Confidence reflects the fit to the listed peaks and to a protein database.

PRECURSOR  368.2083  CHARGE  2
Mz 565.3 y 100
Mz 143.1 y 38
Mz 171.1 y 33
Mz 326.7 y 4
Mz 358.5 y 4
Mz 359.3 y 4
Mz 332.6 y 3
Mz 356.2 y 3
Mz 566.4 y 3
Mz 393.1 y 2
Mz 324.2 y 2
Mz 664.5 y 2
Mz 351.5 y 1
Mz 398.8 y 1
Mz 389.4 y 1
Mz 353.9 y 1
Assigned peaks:
a2+	143.1
b2+	171.1
y6++	332.6
y5+	565.3
y5+ M+1	566.4
Proposed sequence: AVGDVFK
Est. probability: 0.80
Lower-ranked matches: n/a

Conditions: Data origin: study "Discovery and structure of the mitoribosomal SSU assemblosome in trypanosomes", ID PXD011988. Taxonomy: Trypanosoma brucei brucei TREU927. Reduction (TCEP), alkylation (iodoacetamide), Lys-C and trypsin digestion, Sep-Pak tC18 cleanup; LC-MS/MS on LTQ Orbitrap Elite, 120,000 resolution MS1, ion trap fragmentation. Conditions of this sample: strain: TREU927; material: affinity-purified mitoribosomal small subunit assembly intermediate. The enzyme used for digestion was trypsin. MS/MS acquired on LTQ Orbitrap Elite. Fragments were measured at unit resolution, so match them within 0.5 m/z.